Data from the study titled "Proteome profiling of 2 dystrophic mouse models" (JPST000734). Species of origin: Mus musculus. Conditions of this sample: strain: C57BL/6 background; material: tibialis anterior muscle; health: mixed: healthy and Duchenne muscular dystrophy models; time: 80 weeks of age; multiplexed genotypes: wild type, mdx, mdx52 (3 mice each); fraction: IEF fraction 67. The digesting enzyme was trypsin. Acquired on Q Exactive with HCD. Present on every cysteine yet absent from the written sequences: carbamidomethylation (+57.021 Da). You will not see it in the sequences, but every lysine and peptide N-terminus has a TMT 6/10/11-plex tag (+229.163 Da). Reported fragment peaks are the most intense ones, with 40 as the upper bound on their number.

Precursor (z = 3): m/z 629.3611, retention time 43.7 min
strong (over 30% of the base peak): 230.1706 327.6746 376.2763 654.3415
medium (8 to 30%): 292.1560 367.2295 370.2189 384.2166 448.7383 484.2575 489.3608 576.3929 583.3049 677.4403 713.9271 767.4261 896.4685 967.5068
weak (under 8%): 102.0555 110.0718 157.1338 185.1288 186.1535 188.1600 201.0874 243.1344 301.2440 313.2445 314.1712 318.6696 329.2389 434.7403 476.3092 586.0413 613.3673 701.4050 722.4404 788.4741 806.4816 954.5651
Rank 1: HSEALEALETSIK, probability 99%
Modified residues: only the fixed ones
Chemical formula: C77[13C]8H142N18[15N]2O27
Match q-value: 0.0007
Source protein: FERM, ARHGEF and pleckstrin domain-containing protein 1 (Farp1, F8VPU2)
Residues: 647-659
Residues whose order the peaks leave open: S2-E3
Fragment matches: 376.2763 (y1), 489.3608 (y2), 576.3929 (y3), 677.4403 (y4), 806.4816 (y5), 367.2295 (b1), 583.3049 (b3), 292.1560 (b3++), 654.3415 (b4), 327.6746 (b4++), 767.4261 (b5), 384.2166 (b5++), 896.4685 (b6), 448.7383 (b6++), 967.5068 (b7), 484.2575 (b7++), 788.4741 (y5-H2O), 318.6696 (b4-H2O++), 157.1338 (AL-CO internal), 185.1288 (AL internal), 201.0874 (EA internal), 243.1344 (LE internal), 314.1712 (EAL internal), 102.0555 (Imm-E), 110.0718 (Imm-H), 230.1706 (tag ion)